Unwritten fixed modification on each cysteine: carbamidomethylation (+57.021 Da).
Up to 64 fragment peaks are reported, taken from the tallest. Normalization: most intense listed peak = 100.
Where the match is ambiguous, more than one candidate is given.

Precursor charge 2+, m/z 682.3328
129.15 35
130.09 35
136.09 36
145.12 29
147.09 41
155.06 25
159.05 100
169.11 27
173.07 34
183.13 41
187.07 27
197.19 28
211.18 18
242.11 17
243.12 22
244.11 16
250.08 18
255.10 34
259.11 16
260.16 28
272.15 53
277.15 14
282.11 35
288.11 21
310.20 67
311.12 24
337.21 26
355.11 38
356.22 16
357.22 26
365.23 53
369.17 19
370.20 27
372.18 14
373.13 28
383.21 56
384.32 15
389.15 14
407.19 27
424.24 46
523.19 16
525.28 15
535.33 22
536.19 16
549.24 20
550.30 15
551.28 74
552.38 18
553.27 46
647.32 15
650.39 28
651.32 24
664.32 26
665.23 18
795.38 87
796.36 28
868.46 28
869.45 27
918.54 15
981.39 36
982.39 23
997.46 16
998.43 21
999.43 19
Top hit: (pyro)-QVATWIEENYK (confidence 99%)
Modifications: cyclisation to pyroglutamate on the N-terminus
Elemental formula: C63H90N14O20
Calculated monoisotopic mass: 1362.6456 Da
Mass error: +4.0 ppm
Share of listed intensity explained: 49%
Backbone bonds with an ion: 8 of 10
Neutral mass: 1362.651 Da
Peak labels:
129.15 35 y1-H2O
130.09 35 y1-NH3
136.09 36 immonium Y
145.12 29 none
147.09 41 y1
155.06 25 none
159.05 100 immonium W
169.11 27 none
173.07 34 none
183.13 41 a2
187.07 27 none
197.19 28 none
211.18 18 b2
242.11 17 none
243.12 22 none
244.11 16 none
250.08 18 none
255.10 34 none
259.11 16 none
260.16 28 none
272.15 53 none
277.15 14 none
282.11 35 b3
288.11 21 none
310.20 67 y2
311.12 24 none
337.21 26 none
355.11 38 none
356.22 16 none
357.22 26 none
365.23 53 b4-H2O
369.17 19 none
370.20 27 none
372.18 14 none
373.13 28 none
383.21 56 b4
384.32 15 b4 13C
389.15 14 none
407.19 27 y3-NH3
424.24 46 y3
523.19 16 none
525.28 15 none
535.33 22 none
536.19 16 none
549.24 20 none
550.30 15 none
551.28 74 b5-H2O
552.38 18 b5-H2O 13C
553.27 46 y4
647.32 15 none
650.39 28 none
651.32 24 none
664.32 26 b6-H2O or y5-H2O
665.23 18 none
795.38 87 y6
796.36 28 y6 13C
868.46 28 none
869.45 27 none
918.54 15 none
981.39 36 y7
982.39 23 y7 13C
997.46 16 none
998.43 21 none
999.43 19 none

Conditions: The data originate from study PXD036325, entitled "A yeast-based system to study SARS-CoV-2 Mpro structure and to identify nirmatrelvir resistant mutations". Species listed for the study: Saccharomyces cerevisiae and Caenorhabditis elegans. The study builds a yeast system in which growth reports SARS-CoV-2 main protease (Mpro) activity and uses it to find nirmatrelvir-resistant Mpro mutants. The proteomics part compares whole-cell proteomes of yeast expressing active Mpro against yeast expressing the catalytically inactive C145A mutant, with three independent cultures each. Experimental condition: strain: BY4741 pdr5 deletion; material: whole-cell lysate; medium: SC-Ura with 2% galactose; time: 6 h galactose induction. Spectrometer: Orbitrap Fusion Lumos. Low-resolution MS/MS; allow 0.5 m/z on fragment masses.